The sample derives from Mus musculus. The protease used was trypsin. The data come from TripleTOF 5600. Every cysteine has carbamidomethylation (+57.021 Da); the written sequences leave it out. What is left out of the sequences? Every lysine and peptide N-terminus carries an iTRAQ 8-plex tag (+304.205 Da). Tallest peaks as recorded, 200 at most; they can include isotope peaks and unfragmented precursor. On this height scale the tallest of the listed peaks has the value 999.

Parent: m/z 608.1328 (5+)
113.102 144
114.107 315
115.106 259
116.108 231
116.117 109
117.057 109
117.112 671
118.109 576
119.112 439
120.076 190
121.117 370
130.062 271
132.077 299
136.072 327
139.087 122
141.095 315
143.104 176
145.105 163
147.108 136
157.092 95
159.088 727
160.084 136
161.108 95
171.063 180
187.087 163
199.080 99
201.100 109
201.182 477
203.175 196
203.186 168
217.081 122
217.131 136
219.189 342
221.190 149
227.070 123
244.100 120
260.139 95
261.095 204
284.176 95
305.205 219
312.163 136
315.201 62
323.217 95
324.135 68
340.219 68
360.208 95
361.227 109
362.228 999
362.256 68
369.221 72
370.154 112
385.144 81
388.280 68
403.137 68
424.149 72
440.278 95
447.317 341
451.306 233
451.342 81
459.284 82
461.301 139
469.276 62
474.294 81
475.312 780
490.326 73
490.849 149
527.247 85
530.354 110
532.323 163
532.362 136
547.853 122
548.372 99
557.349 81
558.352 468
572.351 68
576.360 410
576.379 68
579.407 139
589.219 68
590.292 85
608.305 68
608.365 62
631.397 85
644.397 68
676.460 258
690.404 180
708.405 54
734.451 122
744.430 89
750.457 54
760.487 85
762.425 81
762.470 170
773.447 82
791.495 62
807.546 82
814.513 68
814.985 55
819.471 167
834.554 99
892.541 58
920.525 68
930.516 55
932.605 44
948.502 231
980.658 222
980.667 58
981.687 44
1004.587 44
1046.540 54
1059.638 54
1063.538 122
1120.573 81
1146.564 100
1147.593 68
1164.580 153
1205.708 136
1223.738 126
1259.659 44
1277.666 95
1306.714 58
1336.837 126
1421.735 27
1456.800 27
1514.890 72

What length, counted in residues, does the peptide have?
Length: 18 residues.

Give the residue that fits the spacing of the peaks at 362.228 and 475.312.
Delta = 113.084; match: leucine or isoleucine (L/I) (residue mass 113.084).

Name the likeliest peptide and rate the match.
GITWGEDTLMEYLENPKK
ID confidence: 99%

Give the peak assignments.
113.102 → reporter ion
114.107 → reporter ion
115.106 → reporter ion
116.108 → reporter ion
116.117 → reporter ion
117.112 → reporter ion
118.109 → reporter ion
119.112 → reporter ion
121.117 → reporter ion
136.072 → imm(Y)
362.228 → b1
424.149 → int. MEY
447.317 → a2
475.312 → b2
547.853 → y4^2+
548.372 → a3
558.352 → b3-H2O
576.360 → b3
644.397 → int. NPK
744.430 → b4-H2O
750.457 → y7^2+
773.447 → int. ENPK
814.985 → y8^2+
819.471 → b5
948.502 → b6
980.667 → y3
1063.538 → b7
1146.564 → b8-H2O
1164.580 → b8
1223.738 → y5
1259.659 → b9-H2O
1277.666 → b9
1336.837 → y6

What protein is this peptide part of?
Cytochrome c, somatic (Cycs, P62897), residues 57 to 74.

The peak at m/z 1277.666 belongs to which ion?
Identity of m/z 1277.666: b9 - the first 9 residues (GITWGEDTL), charge 1+.

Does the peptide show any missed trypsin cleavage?
Number missed: 1, directly after K17.

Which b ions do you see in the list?
b1, b2, b3, b5, b6, b7, b8 and b9.